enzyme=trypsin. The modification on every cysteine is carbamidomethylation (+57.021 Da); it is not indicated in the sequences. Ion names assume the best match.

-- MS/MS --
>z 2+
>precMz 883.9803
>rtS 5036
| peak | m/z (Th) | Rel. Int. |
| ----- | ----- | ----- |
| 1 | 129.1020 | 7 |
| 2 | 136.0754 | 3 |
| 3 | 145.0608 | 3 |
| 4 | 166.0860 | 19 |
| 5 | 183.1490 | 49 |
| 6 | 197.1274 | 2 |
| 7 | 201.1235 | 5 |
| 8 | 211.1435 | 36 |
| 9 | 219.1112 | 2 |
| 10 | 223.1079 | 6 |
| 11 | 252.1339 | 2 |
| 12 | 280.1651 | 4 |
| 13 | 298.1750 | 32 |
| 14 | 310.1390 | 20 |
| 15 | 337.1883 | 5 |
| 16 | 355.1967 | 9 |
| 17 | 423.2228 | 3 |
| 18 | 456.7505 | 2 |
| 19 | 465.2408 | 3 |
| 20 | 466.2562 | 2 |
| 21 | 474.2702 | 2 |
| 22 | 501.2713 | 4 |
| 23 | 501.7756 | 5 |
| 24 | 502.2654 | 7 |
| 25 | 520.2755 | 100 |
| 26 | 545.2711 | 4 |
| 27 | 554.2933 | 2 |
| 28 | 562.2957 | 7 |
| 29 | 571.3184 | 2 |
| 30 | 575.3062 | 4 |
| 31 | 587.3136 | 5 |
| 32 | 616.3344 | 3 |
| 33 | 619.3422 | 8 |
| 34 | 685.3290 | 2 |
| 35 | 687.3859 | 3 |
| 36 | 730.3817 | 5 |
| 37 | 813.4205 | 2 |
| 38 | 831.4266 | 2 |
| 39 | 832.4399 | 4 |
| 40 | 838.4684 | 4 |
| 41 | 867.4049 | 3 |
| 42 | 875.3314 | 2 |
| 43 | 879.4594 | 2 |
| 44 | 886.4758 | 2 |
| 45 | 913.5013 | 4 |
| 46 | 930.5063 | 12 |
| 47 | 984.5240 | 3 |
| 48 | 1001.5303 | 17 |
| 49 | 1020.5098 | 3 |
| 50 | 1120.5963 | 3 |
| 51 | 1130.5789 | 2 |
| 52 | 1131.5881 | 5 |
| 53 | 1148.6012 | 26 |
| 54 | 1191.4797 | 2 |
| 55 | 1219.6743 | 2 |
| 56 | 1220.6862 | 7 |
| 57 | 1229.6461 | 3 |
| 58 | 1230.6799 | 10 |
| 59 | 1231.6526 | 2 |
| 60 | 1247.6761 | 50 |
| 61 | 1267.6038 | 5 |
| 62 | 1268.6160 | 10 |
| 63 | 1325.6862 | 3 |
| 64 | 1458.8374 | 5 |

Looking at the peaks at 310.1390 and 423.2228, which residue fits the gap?
The two peaks differ by 113.0838; this matches leucine or isoleucine (L/I), residue mass 113.0841.

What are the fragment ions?
imm Y = 136.0754; SG internal = 145.0608; y1+ = 166.0860; VP internal = 197.1274; TV internal = 201.1235; b2-NH3+ = 211.1435; AF internal = 219.1112; y2+ = 223.1079; PIS-H2O internal = 280.1651; PIS internal = 298.1750; y3+ = 310.1390; PISG internal = 355.1967; y4+ = 423.2228; b9-H2O++ = 456.7505; b10++ = 501.2713; y5-H2O+ = 502.2654; y5+ = 520.2755; b5-NH3+ = 545.2711; b5+ = 562.2957; PATVAF internal = 587.3136; y6+ = 619.3422; b7+ = 730.3817; b8-H2O+ = 813.4205; b8+ = 831.4266; b9+ = 930.5063; b10-NH3+ = 984.5240; b10+ = 1001.5303; b11-H2O+ = 1130.5789; b11-NH3+ = 1131.5881; b11+ = 1148.6012; a12+ = 1219.6743; b12-H2O+ = 1229.6461; b12+ = 1247.6761

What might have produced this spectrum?
KVGYNPATVAFVPISGF
Certainty: near certain

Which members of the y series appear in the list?
y1, y2, y3, y4, y5 and y6.